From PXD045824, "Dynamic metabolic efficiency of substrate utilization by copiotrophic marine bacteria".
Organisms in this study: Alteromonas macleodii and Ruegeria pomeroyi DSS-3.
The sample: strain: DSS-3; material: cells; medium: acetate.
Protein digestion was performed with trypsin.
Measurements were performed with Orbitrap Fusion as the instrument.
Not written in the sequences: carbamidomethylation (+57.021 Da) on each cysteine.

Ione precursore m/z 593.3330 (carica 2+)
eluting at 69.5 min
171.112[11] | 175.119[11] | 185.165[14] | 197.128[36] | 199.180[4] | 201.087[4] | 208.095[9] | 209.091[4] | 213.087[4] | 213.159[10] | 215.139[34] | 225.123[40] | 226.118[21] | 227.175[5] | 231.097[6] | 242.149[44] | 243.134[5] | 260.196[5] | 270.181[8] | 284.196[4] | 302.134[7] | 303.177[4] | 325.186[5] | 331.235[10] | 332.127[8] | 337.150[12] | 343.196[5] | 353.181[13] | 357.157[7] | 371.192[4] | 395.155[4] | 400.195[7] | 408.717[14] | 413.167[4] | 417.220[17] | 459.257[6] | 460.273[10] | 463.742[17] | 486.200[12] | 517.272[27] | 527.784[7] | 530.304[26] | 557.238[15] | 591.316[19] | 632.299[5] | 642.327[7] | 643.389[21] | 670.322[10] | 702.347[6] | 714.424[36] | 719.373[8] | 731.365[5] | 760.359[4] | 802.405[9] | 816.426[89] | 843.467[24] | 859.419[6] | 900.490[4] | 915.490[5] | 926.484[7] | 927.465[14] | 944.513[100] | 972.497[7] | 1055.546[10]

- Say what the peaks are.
  y1 175.12
b2-NH3 225.12
b2 242.15
internal-TEA 302.13
y2 303.18
b3-H2O 325.19
b3 343.20
y3-NH3 400.20
y3 417.22
y9-H2O^2+ 527.78
y4 530.30
y5 643.39
y6 714.42
y7 843.47
y8 944.51
y9-NH3 1055.55

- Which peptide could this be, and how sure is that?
  - LQTEALLNQR, 99%
Probable second peptide in the scan: ELQPQMEALK, charge 2, m/z 593.81; its peaks: b2 243.13, y2 260.20, y3 331.24, b3 371.19, y4 460.27, y5 591.32, y6 719.37, y7 816.43